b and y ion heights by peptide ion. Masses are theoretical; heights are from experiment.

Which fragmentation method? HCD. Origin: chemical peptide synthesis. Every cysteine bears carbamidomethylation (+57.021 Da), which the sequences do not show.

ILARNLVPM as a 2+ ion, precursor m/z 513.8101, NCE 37
150.058	30	y1
227.175	20	b2
247.111	999	y2
341.224	10	b6++
454.314	50	b4
568.357	170	b5
681.441	430	b6
780.509	430	b7
800.445	40	y7

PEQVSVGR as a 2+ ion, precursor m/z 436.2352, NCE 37
175.119	300	y1
227.103	579	b2
232.140	210	y2
331.209	160	y3
355.161	310	b3
418.241	819	y4
454.230	20	b4
517.309	699	y5
645.368	989	y6
774.410	999	y7

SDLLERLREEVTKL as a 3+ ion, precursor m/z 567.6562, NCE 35
132.102	370	y1
203.066	80	b2
260.197	140	y2
316.150	80	b3
361.245	30	y3
429.234	10	b4
492.285	30	b8++
494.295	50	y8++
556.807	50	b9++
572.346	90	y9++
621.328	470	b10++
636.867	40	y10++
670.862	370	b11++
693.409	160	y11++
714.378	30	b6
721.386	949	b12++
749.951	70	y12++
785.433	999	b13++
807.465	30	y13++

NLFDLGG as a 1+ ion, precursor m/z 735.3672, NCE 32
228.134	999	b2
246.145	190	y3
375.203	529	b3
490.230	619	b4
508.240	60	y5
603.314	70	b5

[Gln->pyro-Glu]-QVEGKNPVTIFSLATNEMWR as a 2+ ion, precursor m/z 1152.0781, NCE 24
175.119	260	y1
492.239	180	y3
525.267	519	b5
621.281	280	y4
639.310	719	b6
835.431	440	b8
836.372	330	y6
907.409	370	y7
936.479	360	b9
1047.028	150	y18++
1049.563	589	b10
1107.525	749	y9
1254.594	999	y10
1367.678	370	y11
1468.725	519	y12
1664.846	729	y14
1778.889	270	y15